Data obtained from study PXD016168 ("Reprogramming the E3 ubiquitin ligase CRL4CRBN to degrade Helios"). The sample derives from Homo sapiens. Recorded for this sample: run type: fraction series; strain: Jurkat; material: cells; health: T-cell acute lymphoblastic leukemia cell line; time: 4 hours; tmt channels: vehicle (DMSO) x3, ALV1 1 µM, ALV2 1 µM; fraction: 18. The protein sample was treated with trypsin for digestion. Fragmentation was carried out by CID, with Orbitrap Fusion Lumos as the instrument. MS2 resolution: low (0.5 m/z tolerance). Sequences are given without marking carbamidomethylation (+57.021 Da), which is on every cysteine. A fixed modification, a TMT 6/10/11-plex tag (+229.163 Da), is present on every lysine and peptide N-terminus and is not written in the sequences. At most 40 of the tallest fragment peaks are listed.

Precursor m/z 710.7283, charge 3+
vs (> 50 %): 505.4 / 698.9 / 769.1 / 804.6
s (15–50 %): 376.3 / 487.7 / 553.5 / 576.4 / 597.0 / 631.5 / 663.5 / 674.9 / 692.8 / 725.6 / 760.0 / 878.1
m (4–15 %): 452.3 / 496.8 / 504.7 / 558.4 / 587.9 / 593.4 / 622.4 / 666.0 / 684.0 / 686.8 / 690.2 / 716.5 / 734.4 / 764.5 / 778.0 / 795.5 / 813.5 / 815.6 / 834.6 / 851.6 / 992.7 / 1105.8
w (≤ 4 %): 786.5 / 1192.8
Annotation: y1 +K (376.3), y2 +E (505.4), y3 +A (576.4), y4 +S (663.5), y5 +T (764.5), y6 +S (851.6), b3 +TVY (593.4), b5 +LQ (834.6), b7 +SA (992.7), b8 +L (1105.8), b8^2 (553.5), b9 +S (1192.8), b11^2 +SS (684.0), b12^2 +T (734.4), b13^2 +S (778.0), b14^2 +A (813.5), b15^2 +E (878.1), y3-18 (558.4), b9-18^2 (587.9), b10-18^2 (631.5), b11-18^2 (674.9), b12-18^2 (725.6), b14-18^2 (804.6), b13-18^2 or y13^2 (769.1)
Best candidate: TVYLQSALSSSTSAEK [confident]
Mods: only the fixed ones
Elemental formula: C87[13C]8H158N20[15N]2O32
Monoisotopic mass: 2129.1622 Da
Explained intensity: 67%
Bond coverage: 11 of 15
Organism: Homo sapiens
Order not shown by the fragments: T1-Y3, L4-Q5, S6-A7